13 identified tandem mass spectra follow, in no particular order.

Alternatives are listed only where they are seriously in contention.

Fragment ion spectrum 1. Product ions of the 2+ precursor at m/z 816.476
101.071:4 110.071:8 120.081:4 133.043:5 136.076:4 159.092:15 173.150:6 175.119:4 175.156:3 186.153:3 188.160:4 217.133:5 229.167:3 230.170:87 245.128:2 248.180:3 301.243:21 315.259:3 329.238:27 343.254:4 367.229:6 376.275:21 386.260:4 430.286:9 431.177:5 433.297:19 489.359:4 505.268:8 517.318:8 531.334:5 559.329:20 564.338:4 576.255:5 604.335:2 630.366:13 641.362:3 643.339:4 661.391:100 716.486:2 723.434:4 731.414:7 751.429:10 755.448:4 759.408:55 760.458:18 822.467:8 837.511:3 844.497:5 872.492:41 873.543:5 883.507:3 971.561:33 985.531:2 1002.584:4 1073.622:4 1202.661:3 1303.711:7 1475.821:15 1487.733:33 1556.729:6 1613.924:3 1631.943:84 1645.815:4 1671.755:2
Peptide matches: {"[+229.1629]-VTEAEIVPMGK[+229.1629]": "very high"}
Formula: C67[13C]8H128N14[15N]2O21S
Peak labels: intact tag (230.170), a1 (301.243), b1 (329.238), y1 (376.275), b2 (430.286), internal TEAE (431.177), y2 (433.297), a3 (531.334), b3 (559.329), y3 (564.338), b4 (630.366), y4 (661.391), a5 (731.414), b5 (759.408), y5 (760.458), a6 (844.497), b6 (872.492), y6 (873.543), b7 (971.561), y7 (1002.584), y8 (1073.622), y9 (1202.661), y10 (1303.711), prec (1631.943)

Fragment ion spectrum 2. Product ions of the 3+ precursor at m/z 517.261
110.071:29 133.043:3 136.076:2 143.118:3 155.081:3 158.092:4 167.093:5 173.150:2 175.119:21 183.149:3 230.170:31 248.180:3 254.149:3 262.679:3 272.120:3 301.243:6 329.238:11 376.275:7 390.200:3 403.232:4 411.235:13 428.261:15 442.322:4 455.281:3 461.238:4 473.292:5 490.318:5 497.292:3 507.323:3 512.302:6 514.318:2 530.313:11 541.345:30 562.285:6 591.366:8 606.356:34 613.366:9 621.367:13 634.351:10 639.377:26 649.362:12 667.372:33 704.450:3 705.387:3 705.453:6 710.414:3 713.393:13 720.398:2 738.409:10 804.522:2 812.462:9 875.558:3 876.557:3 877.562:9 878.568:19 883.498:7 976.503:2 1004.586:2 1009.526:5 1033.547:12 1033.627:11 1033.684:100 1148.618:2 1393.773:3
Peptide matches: {"[+229.1629]-C[+57.0215]ATC[+57.0215]SQPILDR": "high"}
Formula: C60[13C]4H109N18[15N]O21S2
Peak labels: immonium C(cam) (133.043), y1-NH3 (158.092), y1 (175.119), intact tag (230.170), b1 (390.200), y3 (403.232), b2 (461.238), b3 (562.285), y5 (613.366)

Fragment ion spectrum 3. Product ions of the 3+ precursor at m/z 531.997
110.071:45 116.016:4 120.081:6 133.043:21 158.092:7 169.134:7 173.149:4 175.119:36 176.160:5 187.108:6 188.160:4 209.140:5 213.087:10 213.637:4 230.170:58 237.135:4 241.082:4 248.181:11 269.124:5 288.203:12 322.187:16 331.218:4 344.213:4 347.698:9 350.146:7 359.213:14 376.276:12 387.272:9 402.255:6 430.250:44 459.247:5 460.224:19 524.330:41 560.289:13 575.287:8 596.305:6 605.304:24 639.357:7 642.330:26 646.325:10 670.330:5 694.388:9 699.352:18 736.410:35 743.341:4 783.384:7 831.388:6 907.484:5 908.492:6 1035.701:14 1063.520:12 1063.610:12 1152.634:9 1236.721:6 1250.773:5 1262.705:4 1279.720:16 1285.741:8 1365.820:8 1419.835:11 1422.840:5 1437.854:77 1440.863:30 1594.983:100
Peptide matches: {"[+229.1629]-NTDTLSK[+229.1629]K[+229.1629]": "high"}
Formula: C61[13C]12H127N14[15N]3O21
Peak labels: intact tag (230.170), b1 (344.213), y1 (376.276), b3 (560.289), y7 (1250.773)

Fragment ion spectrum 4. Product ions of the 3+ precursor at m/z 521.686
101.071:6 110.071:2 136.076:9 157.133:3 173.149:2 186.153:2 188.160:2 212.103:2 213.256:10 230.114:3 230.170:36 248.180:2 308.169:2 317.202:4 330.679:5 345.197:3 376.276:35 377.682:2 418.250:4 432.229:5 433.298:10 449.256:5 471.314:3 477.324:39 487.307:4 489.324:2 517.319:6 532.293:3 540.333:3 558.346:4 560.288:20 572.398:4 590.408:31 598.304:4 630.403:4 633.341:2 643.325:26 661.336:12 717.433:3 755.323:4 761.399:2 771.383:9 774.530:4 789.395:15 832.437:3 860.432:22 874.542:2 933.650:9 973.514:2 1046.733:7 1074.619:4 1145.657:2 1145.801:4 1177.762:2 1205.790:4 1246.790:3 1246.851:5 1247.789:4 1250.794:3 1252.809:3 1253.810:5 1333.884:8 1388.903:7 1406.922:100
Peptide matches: {"[+229.1629]-STVISLK[+229.1629]K[+229.1629]": "high"}
Formula: C63[13C]12H134N13[15N]3O18
Peak labels: intact tag (230.170), b1 (317.202), y1 (376.276), b2 (418.250), a3 (489.324), b3 (517.319), b4 (630.403), b5 (717.433), y4 (933.650), y5 (1046.733), y6 (1145.801), y7 (1246.851)

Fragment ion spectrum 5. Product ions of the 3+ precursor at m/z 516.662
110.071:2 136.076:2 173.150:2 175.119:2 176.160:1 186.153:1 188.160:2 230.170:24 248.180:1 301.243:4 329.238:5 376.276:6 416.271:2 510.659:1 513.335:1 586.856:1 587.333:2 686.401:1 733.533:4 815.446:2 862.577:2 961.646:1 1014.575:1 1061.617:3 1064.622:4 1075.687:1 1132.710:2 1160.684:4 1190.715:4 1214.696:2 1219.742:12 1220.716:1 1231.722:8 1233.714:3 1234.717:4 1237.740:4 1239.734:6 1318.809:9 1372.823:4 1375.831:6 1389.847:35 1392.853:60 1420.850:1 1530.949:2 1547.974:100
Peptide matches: {"[+229.1629]-VSGNVEK[+229.1629]K[+229.1629]": "high"}
Formula: C60[13C]12H125N14[15N]3O19
Peak labels: intact tag (230.170), a1 (301.243), b1 (329.238), y1 (376.276), b2 (416.271), prec-H2O+++ (510.659), b7++ (586.856), b4 (587.333), b5 (686.401), y2 (733.533), b6 (815.446), y3 (862.577), y4 (961.646), y5 (1075.687), y6 (1132.710), y7 (1219.742), prec (1547.974)

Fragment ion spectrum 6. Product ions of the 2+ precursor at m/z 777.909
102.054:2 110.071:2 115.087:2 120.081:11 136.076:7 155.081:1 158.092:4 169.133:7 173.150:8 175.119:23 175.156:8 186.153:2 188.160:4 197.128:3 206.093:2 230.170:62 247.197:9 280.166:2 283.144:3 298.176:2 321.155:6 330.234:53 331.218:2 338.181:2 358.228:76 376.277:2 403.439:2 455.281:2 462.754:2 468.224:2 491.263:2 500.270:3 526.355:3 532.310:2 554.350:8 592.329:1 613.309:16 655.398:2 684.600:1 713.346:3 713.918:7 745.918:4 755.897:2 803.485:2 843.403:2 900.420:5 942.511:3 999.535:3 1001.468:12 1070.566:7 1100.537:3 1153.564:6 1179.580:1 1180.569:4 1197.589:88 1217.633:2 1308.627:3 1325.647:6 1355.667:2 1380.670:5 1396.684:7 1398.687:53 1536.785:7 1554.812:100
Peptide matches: {"[+229.1629]-QPVTGTEGAFYR": "very high"}
Formula: C67[13C]4H108N17[15N]O21
Peak labels: immonium E (102.054), immonium F (120.081), immonium Y (136.076), y1-NH3 (158.092), internal PV-CO (169.133), y1 (175.119), internal PV (197.128), intact tag (230.170), internal PVT-H2O (280.166), internal PVT (298.176), y2-NH3 (321.155), a1 (330.234), y2 (338.181), b1 (358.228), b2 (455.281), y3-NH3 (468.224), a3 (526.355), b3 (554.350), y5 (613.309), b4 (655.398), y7 (843.403), y8 (900.420), b7 (942.511), b8 (999.535), y9 (1001.468), b9 (1070.566), y10 (1100.537), y11-H2O (1179.580), y11-NH3 (1180.569), y11 (1197.589), b10 (1217.633), prec (1554.812)

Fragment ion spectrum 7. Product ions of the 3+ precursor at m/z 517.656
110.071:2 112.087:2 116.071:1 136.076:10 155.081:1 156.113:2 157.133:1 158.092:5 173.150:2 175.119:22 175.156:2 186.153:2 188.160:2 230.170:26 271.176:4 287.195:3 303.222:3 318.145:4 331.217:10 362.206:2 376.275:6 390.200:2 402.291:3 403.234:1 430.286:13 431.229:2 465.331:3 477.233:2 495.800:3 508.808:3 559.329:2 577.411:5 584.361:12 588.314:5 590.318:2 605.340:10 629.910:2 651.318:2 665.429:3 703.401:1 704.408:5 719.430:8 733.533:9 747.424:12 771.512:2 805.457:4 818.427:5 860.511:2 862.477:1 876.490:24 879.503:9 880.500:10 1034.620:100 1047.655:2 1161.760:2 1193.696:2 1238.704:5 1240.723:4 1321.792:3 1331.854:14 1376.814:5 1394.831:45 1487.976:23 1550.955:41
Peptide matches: {"[+229.1629]-C[+57.0215]SLIDK[+229.1629]K[+229.1629]": "high"}
Formula: C60[13C]12H126N13[15N]3O18S
Peak labels: intact tag (230.170), a1 (362.206), y1 (376.275), b1 (390.200), b2 (477.233), b3 (590.318), b4 (703.401), y2 (733.533), b5 (818.427), y6 (1161.760), prec (1550.955)

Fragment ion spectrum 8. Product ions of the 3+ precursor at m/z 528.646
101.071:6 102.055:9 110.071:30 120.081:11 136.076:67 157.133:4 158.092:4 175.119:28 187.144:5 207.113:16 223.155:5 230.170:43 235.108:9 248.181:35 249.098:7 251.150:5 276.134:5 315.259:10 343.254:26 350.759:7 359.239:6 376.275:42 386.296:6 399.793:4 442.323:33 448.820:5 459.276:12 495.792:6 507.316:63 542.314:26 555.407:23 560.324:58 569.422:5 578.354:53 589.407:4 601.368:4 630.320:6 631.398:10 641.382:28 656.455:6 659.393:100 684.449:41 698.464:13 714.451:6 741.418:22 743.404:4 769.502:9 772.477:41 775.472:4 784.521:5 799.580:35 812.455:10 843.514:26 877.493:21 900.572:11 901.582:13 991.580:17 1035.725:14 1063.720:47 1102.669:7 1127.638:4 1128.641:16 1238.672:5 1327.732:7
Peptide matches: {"[+229.1629]-SAATVLAYAMK[+229.1629]": "very high"}
Formula: C66[13C]8H124N14[15N]2O19S
Peak labels: immonium Y (136.076), internal AY-CO (207.113), intact tag (230.170), internal AY (235.108), y1 (376.275), b3 (459.276), y2 (507.316), b4-H2O (542.314), b4 (560.324), y3 (578.354), a5 (631.398), b5-H2O (641.382), b5 (659.393), y4 (741.418), b6 (772.477), y5 (812.455), b7 (843.514)

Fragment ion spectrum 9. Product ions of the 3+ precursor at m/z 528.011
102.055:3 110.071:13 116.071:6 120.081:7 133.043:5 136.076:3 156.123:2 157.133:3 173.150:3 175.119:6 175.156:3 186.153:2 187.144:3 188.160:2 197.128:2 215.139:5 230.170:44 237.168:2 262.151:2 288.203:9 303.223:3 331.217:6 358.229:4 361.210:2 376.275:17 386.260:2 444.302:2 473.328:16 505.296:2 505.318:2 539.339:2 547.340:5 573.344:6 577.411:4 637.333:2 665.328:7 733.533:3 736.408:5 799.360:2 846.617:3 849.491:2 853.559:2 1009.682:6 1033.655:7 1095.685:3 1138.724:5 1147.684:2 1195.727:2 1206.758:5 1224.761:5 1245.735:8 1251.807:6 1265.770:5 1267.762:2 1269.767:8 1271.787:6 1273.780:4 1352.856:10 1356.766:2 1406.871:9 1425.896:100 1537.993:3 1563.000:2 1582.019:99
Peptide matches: {"[+229.1629]-TLEYIK[+229.1629]K[+229.1629]": "high"}
Formula: C66[13C]12H131N12[15N]3O18
Peak labels: immonium E (102.055), immonium Y (136.076), intact tag (230.170), a1 (303.223), b1 (331.217), y1 (376.275), b2 (444.302), b3 (573.344), y2 (733.533), b4 (736.408), y3 (846.617), b5 (849.491), y4 (1009.682), y5 (1138.724), b6 (1206.758), y6 (1251.807), prec (1582.019)

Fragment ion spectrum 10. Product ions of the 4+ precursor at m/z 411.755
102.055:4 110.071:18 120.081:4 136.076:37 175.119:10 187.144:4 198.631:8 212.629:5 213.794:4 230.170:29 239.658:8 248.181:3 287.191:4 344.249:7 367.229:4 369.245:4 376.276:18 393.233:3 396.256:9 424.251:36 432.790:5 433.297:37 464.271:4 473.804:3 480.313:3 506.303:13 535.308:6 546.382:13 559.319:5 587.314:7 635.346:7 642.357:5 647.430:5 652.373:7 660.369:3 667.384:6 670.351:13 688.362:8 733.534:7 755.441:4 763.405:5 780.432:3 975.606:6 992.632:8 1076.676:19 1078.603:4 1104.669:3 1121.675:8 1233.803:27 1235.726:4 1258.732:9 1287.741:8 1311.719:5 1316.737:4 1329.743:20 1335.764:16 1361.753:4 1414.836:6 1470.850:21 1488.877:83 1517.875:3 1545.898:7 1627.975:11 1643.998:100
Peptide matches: {"[+229.1629]-RHEQMK[+229.1629]K[+229.1629]": "very high"}
Formula: C63[13C]12H129N18[15N]3O17S
Peak labels: immonium E (102.055), immonium H (110.071), intact tag (230.170), y1 (376.276), y3++ (432.790), b2-NH3 (506.303), b3-NH3 (635.346), b3 (652.373), y2 (733.534), b4-NH3 (763.405), b4 (780.432), y4-NH3 (975.606), y4 (992.632), y5 (1121.675), y6 (1258.732), prec (1643.998)

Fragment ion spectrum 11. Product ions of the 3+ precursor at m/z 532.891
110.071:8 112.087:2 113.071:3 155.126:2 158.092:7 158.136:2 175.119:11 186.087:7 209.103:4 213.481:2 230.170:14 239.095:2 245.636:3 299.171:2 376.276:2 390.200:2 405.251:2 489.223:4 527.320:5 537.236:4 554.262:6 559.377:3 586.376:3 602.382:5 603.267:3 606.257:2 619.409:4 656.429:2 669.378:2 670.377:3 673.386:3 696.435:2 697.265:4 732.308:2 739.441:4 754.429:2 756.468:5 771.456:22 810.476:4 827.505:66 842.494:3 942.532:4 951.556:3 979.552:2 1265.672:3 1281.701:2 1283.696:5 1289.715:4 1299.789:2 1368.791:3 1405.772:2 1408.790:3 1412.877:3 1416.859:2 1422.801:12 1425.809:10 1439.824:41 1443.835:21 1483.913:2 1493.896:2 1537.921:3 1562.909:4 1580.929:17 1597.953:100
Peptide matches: {"[+229.1629]-C[+57.0215]M[+15.9949]C[+57.0215]PAENPGC[+57.0215]R": "high"}
Formula: C58[13C]4H102N19[15N]O21S4
Peak labels: immonium R-NH3 (112.087), y1-NH3 (158.092), y1 (175.119), intact tag (230.170), b1 (390.200), y4 (489.223), b2 (537.236), y5 (603.267), b3 (697.265), y6 (732.308)

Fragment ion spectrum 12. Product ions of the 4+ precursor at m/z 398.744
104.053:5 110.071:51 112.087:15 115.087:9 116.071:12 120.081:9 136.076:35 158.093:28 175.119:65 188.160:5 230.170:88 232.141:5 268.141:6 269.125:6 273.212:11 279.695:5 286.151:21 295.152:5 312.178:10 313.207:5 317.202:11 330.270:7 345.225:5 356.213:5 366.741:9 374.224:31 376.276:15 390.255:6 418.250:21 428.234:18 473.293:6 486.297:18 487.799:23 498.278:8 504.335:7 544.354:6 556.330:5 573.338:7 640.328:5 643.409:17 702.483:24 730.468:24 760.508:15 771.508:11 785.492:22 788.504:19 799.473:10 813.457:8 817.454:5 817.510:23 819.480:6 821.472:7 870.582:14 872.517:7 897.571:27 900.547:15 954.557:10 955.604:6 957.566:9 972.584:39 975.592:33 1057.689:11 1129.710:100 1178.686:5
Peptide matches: {"[+229.1629]-SK[+229.1629]NHYQK[+229.1629]": "high"}
Formula: C63[13C]12H121N16[15N]3O18
Peak labels: immonium H (110.071), immonium Y (136.076), intact tag (230.170), b1 (317.202), y1 (376.276), y2 (504.335), a3 (760.508), b3 (788.504)

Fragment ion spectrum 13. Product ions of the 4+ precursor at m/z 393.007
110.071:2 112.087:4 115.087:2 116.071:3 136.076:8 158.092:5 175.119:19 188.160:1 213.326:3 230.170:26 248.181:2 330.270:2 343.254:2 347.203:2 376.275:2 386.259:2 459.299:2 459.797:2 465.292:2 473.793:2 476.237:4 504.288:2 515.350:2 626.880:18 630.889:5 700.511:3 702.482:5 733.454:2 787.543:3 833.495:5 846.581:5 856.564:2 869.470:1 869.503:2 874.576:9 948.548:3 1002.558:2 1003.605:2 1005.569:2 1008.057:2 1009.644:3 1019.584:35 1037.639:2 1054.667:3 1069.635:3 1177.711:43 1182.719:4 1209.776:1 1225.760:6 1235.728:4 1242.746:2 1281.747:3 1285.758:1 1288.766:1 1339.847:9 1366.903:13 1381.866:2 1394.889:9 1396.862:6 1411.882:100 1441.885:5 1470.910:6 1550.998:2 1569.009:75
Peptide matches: {"[+229.1629]-IK[+229.1629]SSYK[+229.1629]R": "high"}
Formula: C63[13C]12H128N15[15N]3O17
Peak labels: immonium R-NH3 (112.087), immonium Y (136.076), y1-NH3 (158.092), y1 (175.119), intact tag (230.170), b1 (343.254), y2-NH3 (515.350), b2 (700.511), b3 (787.543), a4 (846.581), b4-H2O (856.564), y5 (869.503), b4 (874.576), a5 (1009.644), b5 (1037.639), a6 (1366.903), b6 (1394.889), prec (1569.009)

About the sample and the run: Origin (species): Homo sapiens. The digesting enzyme was trypsin. The spectra were recorded on Q Exactive HF-X. These are deconvoluted peaks, so an ion of higher charge, the precursor included, can appear at its 1+ m/z.